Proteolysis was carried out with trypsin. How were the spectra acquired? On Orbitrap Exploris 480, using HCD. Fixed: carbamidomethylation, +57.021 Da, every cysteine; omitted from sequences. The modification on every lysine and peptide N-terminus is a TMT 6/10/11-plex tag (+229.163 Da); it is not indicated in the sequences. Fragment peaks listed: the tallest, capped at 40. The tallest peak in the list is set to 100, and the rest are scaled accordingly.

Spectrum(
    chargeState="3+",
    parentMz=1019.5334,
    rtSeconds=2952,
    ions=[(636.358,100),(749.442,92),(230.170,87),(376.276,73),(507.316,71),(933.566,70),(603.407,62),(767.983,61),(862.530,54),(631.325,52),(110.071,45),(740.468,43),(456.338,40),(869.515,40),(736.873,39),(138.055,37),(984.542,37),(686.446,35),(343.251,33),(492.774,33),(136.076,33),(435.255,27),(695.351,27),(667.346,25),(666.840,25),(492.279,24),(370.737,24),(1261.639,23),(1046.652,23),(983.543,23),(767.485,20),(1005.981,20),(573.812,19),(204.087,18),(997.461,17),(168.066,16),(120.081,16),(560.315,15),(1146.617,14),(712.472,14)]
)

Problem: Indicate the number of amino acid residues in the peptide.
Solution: A total of 22 residues.

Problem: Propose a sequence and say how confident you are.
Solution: IIFHENYN(+0.98)AGTYQNDIALIEMK
Est. probability: 98%

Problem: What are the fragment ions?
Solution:
- H immonium, 110.071
- F immonium, 120.081
- Y immonium, 136.076
- whole tag, 230.170
- b1, 343.251
- b4^2+, 370.737
- y1, 376.276
- b5^2+, 435.255
- b2, 456.338
- b6^2+, 492.279
- y2, 507.316
- b7^2+, 573.812
- b3, 603.407
- b8^2+, 631.325
- y3, 636.358
- b9^2+, 666.840
- b9^2+ iso1, 667.346
- b10^2+, 695.351
- a4, 712.472
- b11-H2O^2+, 736.873
- b4, 740.468
- y4, 749.442
- y5, 862.530
- b5, 869.515
- y6, 933.566
- b6, 983.543
- b15-NH3^2+, 997.461
- b15^2+, 1005.981
- y7, 1046.652
- b7, 1146.617
- b8, 1261.639

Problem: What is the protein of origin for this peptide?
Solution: Complement factor I (CFI, P05156), residues 415 to 436.

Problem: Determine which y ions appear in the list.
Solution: y1, y2, y3, y4, y5, y6 and y7.

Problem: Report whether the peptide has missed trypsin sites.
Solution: None.

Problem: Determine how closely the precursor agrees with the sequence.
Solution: The error is +1.7 ppm, given a calculated m/z of 1019.5316.